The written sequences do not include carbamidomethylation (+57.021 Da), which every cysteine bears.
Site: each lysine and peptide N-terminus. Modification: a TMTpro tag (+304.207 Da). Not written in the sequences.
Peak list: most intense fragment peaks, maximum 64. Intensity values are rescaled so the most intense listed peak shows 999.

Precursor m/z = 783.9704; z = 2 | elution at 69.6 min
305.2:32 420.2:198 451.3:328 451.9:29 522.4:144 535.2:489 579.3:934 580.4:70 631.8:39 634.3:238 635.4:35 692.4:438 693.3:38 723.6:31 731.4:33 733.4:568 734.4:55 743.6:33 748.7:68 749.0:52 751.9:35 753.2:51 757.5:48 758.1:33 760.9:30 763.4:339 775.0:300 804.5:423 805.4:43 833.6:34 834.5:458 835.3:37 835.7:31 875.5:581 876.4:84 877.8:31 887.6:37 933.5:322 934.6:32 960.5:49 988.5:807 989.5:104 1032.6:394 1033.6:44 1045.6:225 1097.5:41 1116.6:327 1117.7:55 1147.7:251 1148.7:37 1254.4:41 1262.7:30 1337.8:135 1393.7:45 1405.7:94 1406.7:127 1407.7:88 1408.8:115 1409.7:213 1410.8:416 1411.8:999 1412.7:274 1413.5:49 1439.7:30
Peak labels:
420.2: b1
451.3: y1
522.4: y2
535.2: b2
579.3: y3
580.4: y3 M+1
634.3: b3
635.4: b3 M+1
692.4: y4
693.3: y4 M+1
733.4: b4
734.4: b4 M+1
763.4: y5
775.0: prec-H2O++
804.5: b5
805.4: b5 M+1
834.5: y6
875.5: b6
876.4: b6 M+1
933.5: y7
934.6: y7 M+1
960.5: a7
988.5: b7
989.5: b7 M+1
1032.6: y8
1033.6: y8 M+1
1045.6: b8
1116.6: b9
1117.7: b9 M+1
1147.7: y9
1148.7: y9 M+1
Possible sequences: {"DDVVAAIGAK": "secure"}
Mods: only the fixed ones
Error: -0.7 ppm
Backbone bonds with an ion: 9 of 9
From protein: Sulfurtransferase (KY5_3789c, A0A291QBE7)
Residues: 151-160
Taxon: Streptomyces formicae
Observed mass: 1565.926 Da
Residues whose order the peaks leave open: none

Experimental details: Species sampled: Streptomyces formicae. Experimental condition: material: whole-cell biomass; medium: SFM agar; time: 5 days growth. Digested with trypsin. Instrument: Orbitrap Eclipse, CID. Fragment tolerance: 0.5 m/z.